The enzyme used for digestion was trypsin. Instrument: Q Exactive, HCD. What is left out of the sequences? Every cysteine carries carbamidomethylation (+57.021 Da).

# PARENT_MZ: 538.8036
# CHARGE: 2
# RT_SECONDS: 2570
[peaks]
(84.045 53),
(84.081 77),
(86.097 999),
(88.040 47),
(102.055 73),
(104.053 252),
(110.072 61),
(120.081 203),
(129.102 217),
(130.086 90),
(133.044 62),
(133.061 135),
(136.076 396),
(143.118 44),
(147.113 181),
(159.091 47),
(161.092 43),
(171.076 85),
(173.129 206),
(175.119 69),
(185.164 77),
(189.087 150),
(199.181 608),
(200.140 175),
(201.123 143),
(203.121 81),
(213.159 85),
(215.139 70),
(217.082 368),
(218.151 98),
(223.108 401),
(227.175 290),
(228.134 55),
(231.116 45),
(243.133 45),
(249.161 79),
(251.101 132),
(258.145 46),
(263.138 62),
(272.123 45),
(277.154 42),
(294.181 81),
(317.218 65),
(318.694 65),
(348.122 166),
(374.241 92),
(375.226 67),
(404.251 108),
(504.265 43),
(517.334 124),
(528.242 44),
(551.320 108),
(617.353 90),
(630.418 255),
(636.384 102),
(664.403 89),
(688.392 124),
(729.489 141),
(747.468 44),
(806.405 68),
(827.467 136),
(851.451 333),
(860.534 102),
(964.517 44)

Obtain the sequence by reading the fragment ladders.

The precursor ion at m/z 538.8036 carries charge 2+, so its neutral mass is 1075.593 Da.

y ions, from the C-terminus, starting at water plus a proton (19.018):
y1 147.113: +128.095 = K
y2 218.151: +71.038 = A
y3 317.218: +99.067 = V
y4 404.251: +87.033 = S
y5 517.334: +113.083 = L/I
y6 630.418: +113.084 = L/I
y7 729.489: +99.071 = V
y8 860.534: +131.045 = M
Gap from the last y ion to MH+: 216.07 = a mass that would fit D + T, or E + S

b series, read from the N-terminus, beginning at a proton (1.007):
b2 217.082: +216.075 = a mass that would fit D + T, or E + S
b3 348.122: +131.040 = M

From these steps alone: [gap 216.075]MVLLSVAK. L = Leu or Ile.

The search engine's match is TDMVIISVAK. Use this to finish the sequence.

TD weighs 216.075, for the gap of 216.075.
The peptide's calculated mass is 1075.595 Da.

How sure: 99%
Marked peaks:
ion	m/z
y1	147.11
y2	218.15
y3	317.22
y4	404.25
y5	517.33
y6	630.42
y7	729.49
y8	860.53
b2	217.08
b3	348.12
y1-18	129.10
y1-17	130.09
y2-18	200.14
y2-17	201.12
a2	189.09
int(SVA)	258.15
imm(K-17)	84.08
imm(L/I)	86.10
imm(D)	88.04
imm(M)	104.05